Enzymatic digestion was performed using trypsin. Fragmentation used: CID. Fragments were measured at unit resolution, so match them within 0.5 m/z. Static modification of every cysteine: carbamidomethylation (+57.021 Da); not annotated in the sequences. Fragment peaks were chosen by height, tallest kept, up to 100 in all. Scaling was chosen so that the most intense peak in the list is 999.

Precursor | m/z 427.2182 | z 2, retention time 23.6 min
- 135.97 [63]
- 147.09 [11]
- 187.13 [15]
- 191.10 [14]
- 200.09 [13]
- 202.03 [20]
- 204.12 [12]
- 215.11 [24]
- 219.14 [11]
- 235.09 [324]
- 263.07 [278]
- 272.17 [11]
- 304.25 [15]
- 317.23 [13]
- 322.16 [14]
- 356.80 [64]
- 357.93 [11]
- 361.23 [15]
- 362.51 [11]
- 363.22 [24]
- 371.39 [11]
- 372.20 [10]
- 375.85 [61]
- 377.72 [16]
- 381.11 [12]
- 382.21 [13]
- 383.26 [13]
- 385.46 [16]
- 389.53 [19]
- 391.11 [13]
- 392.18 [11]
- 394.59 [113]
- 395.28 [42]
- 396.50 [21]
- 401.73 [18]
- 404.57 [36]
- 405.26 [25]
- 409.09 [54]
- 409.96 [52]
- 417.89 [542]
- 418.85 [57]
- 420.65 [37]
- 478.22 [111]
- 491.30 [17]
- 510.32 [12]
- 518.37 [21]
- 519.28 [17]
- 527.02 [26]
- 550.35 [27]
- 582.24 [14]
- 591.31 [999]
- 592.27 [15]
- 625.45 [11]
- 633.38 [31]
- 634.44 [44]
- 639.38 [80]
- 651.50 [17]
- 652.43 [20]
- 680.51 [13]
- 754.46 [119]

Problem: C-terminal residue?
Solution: Lysine, written K.

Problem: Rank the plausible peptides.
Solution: VYIDSEK
Estimated confidence: good

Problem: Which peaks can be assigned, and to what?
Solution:
- immonium Y, 135.97
- a(2), 235.09
- b(2), 263.07
- y(3), 363.22
- precursor-H2O++, 417.89
- y(4), 478.22
- a(5), 550.35
- y(5), 591.31
- y(5) isotope, 592.27
- y(6), 754.46

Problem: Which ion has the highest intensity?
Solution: At m/z 591.31 the ion is y(5), which denotes the last 5 residues (IDSEK), charge 1+.

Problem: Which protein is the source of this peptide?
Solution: Putative efflux system protein YvrP (yvrP, O35007), residues 74 to 80.

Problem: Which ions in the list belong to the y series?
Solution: y3, y4, y5 and y6.